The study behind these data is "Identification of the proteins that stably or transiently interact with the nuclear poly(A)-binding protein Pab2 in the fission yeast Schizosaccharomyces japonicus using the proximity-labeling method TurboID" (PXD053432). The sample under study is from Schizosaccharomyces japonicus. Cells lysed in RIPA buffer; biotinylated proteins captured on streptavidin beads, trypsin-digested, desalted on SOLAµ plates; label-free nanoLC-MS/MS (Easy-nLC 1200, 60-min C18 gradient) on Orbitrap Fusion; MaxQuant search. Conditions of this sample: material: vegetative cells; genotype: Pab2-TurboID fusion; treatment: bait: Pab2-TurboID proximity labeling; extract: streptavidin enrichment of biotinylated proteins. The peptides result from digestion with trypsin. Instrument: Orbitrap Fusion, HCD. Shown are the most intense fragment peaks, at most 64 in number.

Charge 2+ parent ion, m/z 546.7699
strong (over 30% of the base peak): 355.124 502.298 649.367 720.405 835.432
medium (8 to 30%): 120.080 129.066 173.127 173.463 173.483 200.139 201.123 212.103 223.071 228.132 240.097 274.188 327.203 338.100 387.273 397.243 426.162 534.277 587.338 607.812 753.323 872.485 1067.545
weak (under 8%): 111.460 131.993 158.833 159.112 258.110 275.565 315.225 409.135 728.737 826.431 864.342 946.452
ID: EQDAFDLVR [99%]
Elemental formula: C47H73N13O17
Mass error: +0.5 ppm
From protein: arginine--tRNA ligase (msr1, B6JW82)
Location: 532-540
Precursor neutral mass: 1091.525 Da
Annotated peaks: 120.080 = immonium F; 240.097 = b2-H2O+; 258.110 = b2+; 274.188 = y2+; 355.124 = b3-H2O+; 387.273 = y3+; 426.162 = b4-H2O+; 502.298 = y4+; 649.367 = y5+; 720.405 = y6+; 835.432 = y7+